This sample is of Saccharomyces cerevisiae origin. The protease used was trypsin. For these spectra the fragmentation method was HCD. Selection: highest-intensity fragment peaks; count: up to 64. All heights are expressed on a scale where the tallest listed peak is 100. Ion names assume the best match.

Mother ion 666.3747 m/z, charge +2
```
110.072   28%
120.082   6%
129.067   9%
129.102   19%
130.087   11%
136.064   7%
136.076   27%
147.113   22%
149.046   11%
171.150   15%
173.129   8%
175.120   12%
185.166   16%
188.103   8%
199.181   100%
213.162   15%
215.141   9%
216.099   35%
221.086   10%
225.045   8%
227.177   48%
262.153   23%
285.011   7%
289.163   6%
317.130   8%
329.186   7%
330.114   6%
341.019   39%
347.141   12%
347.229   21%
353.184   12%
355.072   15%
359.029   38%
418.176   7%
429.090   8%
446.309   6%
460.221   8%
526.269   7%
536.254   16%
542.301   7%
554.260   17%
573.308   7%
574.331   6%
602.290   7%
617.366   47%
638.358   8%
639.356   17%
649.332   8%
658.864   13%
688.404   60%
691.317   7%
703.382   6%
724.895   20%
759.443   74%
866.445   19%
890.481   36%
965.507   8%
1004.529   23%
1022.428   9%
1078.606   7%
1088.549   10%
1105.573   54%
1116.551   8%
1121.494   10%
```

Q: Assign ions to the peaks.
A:
147.113 → y1 +K
347.229 → y3 +SI
617.366 → y6 +GNV
688.404 → y7 +A
759.443 → y8 +A
890.481 → y9 +M
1004.529 → y10 +N
1105.573 → y11 +T
227.177 → b2 +IL
573.308 → b5 +TNM
129.102 → y1-H2O
130.087 → y1-NH3
1088.549 → y11-NH3
199.181 → a2
129.067 → internal AG
188.103 → internal TN-CO
215.141 → internal LT
216.099 → internal TN
317.130 → internal NMA
329.186 → internal LTN
347.141 → internal TNM
418.176 → internal TNMA
460.221 → internal LTNM

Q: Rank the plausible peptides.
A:
1. ILTNMAAGNVSIK (prob. 0.99)

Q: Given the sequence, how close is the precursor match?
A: Theory gives m/z 666.3712; the error is then +5.2 ppm.

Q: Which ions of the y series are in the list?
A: y1, y3, y6, y7, y8, y9, y10 and y11.

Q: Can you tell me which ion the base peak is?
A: That peak, m/z 199.181, is a2: the first 2 residues (IL), charge 1+, minus CO.